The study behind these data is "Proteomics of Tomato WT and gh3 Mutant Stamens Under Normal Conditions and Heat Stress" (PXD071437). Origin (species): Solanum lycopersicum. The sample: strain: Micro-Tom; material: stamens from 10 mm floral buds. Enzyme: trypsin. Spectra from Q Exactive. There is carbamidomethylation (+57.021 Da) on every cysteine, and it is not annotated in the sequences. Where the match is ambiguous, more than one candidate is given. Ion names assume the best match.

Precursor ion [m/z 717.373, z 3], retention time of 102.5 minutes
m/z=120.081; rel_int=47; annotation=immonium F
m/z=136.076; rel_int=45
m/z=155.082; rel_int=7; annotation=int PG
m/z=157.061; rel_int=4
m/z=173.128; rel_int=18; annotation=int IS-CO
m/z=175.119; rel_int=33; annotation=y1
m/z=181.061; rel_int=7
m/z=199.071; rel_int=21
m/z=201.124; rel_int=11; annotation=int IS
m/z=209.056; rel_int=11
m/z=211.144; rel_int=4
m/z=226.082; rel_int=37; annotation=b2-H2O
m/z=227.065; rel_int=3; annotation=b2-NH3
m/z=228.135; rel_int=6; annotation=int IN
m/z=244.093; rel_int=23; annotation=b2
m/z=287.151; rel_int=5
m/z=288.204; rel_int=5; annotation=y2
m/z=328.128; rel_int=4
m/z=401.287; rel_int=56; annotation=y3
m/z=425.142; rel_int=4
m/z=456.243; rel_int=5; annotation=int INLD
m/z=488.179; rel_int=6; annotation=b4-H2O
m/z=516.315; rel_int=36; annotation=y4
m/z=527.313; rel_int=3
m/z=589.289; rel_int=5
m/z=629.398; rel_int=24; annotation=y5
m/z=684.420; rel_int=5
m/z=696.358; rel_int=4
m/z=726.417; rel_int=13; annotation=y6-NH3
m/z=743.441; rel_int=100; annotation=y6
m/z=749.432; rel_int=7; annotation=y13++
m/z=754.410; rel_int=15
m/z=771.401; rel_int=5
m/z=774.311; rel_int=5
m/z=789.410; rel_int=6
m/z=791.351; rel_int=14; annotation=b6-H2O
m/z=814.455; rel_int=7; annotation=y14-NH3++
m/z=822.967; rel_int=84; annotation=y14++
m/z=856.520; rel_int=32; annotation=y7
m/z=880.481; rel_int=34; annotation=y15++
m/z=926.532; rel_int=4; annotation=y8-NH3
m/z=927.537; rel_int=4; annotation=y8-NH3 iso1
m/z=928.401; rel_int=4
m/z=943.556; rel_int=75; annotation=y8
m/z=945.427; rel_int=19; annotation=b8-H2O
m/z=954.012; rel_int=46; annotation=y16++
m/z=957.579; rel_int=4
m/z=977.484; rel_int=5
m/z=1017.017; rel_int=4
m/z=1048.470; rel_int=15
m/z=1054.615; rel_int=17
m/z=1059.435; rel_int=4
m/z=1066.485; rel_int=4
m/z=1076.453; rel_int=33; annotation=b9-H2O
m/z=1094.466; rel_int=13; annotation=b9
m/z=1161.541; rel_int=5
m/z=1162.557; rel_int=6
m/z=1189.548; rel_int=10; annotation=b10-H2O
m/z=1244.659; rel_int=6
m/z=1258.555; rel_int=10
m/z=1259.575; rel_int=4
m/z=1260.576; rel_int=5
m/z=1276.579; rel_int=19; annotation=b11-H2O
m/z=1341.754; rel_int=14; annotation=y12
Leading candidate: ENFDFRPGMISINLDLLR
Confidence: 99%
Runners-up: nothing close
Monoisotopic mass: 2149.0990 Da
Share of listed intensity explained: 77%
Cleavages seen: 14 of 17
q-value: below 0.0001